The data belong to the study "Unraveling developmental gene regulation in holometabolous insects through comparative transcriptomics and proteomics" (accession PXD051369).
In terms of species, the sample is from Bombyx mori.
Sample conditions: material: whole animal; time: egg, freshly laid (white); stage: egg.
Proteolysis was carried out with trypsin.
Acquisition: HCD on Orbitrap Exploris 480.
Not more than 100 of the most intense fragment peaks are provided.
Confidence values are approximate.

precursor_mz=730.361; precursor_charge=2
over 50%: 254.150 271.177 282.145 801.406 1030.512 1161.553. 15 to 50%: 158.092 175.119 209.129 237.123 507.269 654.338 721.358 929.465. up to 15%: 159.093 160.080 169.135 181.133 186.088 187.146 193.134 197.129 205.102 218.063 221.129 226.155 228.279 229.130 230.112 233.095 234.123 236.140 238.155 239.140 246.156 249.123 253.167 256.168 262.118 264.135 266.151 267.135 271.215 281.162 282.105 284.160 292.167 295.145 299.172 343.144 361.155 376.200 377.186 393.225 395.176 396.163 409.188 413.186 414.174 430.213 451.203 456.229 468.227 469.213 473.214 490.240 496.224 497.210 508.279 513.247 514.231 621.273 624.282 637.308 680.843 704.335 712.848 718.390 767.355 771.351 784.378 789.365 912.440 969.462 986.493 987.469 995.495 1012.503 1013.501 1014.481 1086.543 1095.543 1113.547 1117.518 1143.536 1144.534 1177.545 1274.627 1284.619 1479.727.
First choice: (cam)-QIMTQFFNFAR
Reliability: likely
Neutral mass: 1458.707 Da
Peak labels:
y1: 175.119
y2: 246.156
y3: 393.225
y4: 507.269
y5: 654.338
y6: 801.406
y7: 929.465
y8: 1030.512
y9: 1161.553
y10: 1274.627
b1: 186.088
b2: 299.172
b3: 430.213
y2-NH3: 229.130
y3-NH3: 376.200
y4-NH3: 490.240
y5-NH3: 637.308
y6-NH3: 784.378
y7-NH3: 912.440
y8-H2O: 1012.503
y9-H2O: 1143.536
y9-NH3: 1144.534
b2-H2O: 281.162
b2-NH3: 282.145
b3-NH3: 413.186
b4-H2O: 513.247
b4-NH3: 514.231
b6-NH3: 789.365
a1: 158.092
a2: 271.177
precursor-H2O++: 721.358
internal MT-CO: 205.102
internal TQ: 230.112
internal MT: 233.095
internal FN-CO: 234.123
internal FN: 262.118
internal FF: 295.145
internal MTQ-H2O: 343.144
internal MTQ: 361.155
internal TQF: 377.186
internal FFN: 409.188